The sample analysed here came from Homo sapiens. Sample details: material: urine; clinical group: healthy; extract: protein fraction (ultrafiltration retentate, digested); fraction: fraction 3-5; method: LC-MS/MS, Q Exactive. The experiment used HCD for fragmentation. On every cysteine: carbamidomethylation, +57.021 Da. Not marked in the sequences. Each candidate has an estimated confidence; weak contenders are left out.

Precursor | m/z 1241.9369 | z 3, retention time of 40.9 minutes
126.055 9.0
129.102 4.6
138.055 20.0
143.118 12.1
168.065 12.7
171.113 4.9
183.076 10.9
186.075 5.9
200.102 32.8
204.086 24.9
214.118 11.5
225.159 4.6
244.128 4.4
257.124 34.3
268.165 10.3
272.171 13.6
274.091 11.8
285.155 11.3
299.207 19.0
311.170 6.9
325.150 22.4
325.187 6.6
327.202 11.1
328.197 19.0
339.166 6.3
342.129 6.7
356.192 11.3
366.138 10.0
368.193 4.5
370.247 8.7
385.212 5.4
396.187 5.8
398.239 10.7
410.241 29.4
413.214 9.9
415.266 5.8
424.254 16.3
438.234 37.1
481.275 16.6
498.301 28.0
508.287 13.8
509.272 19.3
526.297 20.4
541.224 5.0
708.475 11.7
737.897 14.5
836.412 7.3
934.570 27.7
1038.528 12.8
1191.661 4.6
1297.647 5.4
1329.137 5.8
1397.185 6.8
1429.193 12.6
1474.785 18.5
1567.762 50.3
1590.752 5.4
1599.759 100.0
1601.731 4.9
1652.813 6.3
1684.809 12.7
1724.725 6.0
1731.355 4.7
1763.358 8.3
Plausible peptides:
1. AQGVGIPEDSIFTM(+15.99)ADRGECVPGEQEPEPILIPR | high
Molecular formula: C160H255N43O55S2
Monoisotopic mass: 3722.7920 Da
Precursor error: -0.8 ppm
Explained intensity: 64%
Cleavages seen: 13 of 33
Protein's organism: Homo sapiens
Observed mass: 3722.789 Da
Annotation:
| m/z | ion |
|---|---|
| 143.12 | int(GI-CO) |
| 171.11 | int(GI) |
| 183.08 | b2-NH3 |
| 200.10 | b2 |
| 214.12 | int(GVG) |
| 257.12 | b3 |
| 268.17 | int(GIP) |
| 272.17 | y2 |
| 285.16 | int(QGV) |
| 327.20 | int(GVGI) |
| 328.20 | a4 |
| 339.17 | b4-NH3 |
| 342.13 | int(PED) |
| 356.19 | b4 |
| 396.19 | b5-NH3 |
| 413.21 | b5 |
| 498.30 | a6 |
| 508.29 | b6-H2O |
| 509.27 | b6-NH3 |
| 526.30 | b6 |
| 541.22 | int(PGEQE) |
| 708.48 | y6 |
| 737.90 | y13^2 |
| 934.57 | y8 |
| 1038.53 | y18^2 |
| 1191.66 | y10 |
| 1297.65 | b13-H2O |
| 1329.14 | y23^2 |
| 1397.19 | y25-CH4SO^2 |
| 1429.19 | y25^2 |
| 1474.79 | y13 |
| 1567.76 | y28-CH4SO^2 |
| 1590.75 | y28-H2O^2 |
| 1599.76 | y28^2 |
| 1652.81 | y30-CH4SO^2 |
| 1684.81 | y30^2 |